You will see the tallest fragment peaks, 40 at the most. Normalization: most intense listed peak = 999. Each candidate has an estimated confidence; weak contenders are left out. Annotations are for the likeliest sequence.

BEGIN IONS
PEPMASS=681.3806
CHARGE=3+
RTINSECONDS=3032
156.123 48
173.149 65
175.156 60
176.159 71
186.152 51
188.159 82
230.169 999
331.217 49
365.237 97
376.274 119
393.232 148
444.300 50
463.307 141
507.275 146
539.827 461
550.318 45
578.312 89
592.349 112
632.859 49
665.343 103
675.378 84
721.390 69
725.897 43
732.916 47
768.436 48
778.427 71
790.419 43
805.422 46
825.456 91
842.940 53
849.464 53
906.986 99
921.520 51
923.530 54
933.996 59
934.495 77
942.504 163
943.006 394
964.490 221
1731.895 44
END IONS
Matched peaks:
230.169,intact tag
539.827,y5++
964.490,b7
393.232,b1
507.275,b2
463.307,y2
376.274,y1
592.349,y3
665.343,b4
365.237,a1
825.456,y11++
578.312,b3
675.378,prec-H2O+++
778.427,b5
721.390,y4
849.464,b6
632.859,y7++
768.436,y10++
732.916,y9++
550.318,a3
790.419,b10++
725.897,b9++
Possible identities:
1) (tmt)-YNASLADK(tmt)EESK(tmt) (prob. 99%)
Mods: a TMT 6/10/11-plex tag on the N-terminus, a TMT 6/10/11-plex tag on K8 and a TMT 6/10/11-plex tag on K12; Calculated monoisotopic mass: 2041.1300 Da; Error: -4.9 ppm; Share of listed intensity explained: 68%; Bond coverage: 11 of 11; Protein: Kinesin-like protein KIF15 (Kif15, Q6P9L6); Measured neutral mass: 2041.120 Da; Order taken from the database: none

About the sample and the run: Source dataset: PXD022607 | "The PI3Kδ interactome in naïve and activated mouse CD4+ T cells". Material from Mus musculus was analysed. Sample details: material: CD4+ T cell blasts; extract: streptavidin affinity purification; mixed: p110δ-AviTag vs control pull-down, unstimulated vs TCR-stimulated. The proteins had been digested by trypsin. The fragmentation method was HCD, and the measurements were made on Q Exactive Plus.